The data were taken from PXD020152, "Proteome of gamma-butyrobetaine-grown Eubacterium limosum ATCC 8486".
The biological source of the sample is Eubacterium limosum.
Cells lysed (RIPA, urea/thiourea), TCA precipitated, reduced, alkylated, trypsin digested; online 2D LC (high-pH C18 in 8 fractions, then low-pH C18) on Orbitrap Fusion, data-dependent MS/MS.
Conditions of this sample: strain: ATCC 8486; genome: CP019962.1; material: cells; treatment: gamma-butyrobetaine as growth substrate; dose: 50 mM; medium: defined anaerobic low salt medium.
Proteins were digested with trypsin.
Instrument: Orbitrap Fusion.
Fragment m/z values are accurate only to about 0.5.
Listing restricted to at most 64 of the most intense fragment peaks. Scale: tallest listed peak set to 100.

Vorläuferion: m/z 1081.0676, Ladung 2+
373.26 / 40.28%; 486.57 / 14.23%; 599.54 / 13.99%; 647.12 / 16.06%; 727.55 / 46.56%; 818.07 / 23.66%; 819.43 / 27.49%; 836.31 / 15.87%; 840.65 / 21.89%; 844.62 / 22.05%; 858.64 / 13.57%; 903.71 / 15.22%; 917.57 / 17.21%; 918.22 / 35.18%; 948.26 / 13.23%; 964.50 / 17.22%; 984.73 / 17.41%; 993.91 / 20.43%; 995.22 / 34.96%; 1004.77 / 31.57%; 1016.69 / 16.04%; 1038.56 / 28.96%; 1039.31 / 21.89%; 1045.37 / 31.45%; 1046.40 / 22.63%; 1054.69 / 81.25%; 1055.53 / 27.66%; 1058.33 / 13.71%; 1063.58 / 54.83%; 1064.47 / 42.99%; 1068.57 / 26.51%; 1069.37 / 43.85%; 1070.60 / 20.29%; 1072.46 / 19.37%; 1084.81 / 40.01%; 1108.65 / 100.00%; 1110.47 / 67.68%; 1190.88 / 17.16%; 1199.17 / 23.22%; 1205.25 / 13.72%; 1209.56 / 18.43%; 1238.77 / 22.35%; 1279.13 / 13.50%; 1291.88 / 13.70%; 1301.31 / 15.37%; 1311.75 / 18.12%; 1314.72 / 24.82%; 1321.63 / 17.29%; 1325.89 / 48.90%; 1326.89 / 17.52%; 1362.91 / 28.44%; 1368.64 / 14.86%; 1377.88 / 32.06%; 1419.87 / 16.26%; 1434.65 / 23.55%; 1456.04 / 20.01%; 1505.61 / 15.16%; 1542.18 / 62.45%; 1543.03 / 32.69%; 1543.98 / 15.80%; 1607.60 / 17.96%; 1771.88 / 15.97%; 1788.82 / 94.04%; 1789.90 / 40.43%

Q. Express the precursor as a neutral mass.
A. 2160.121 Da. Working: subtract the proton mass 1.00728 from the m/z, then multiply by 2.

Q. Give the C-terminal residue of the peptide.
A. That is lysine (K).

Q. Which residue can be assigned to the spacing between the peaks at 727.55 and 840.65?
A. Delta = 113.10; match: leucine or isoleucine (L/I) (residue mass 113.08).

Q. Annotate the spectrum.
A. 373.26 = y3+, 486.57 = y4+, 599.54 = y5+, 727.55 = y6+, 840.65 = y7+, 1068.57 = y9+, 1325.89 = y11+, 1542.18 = y13+, 836.31 = b7+, 964.50 = b8+, 1321.63 = b11+, 1434.65 = b12+, 1788.82 = b15+, 1771.88 = b15-NH3+, 1326.89 = y11+ isotope, 1543.03 = y13+ isotope, 1789.90 = b15+ isotope

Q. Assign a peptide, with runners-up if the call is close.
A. DFEDLSEQEDLIQLILLK (0.99)

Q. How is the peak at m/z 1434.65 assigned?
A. The m/z 1434.65 peak is b12+, meaning the first 12 residues (DFEDLSEQEDLI), charge 1+.

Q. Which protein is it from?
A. GTP pyrophosphokinase (B2M23_07935, A0AAC9W2Y9), residues 248 to 265; number of other genes with the same peptide: 1.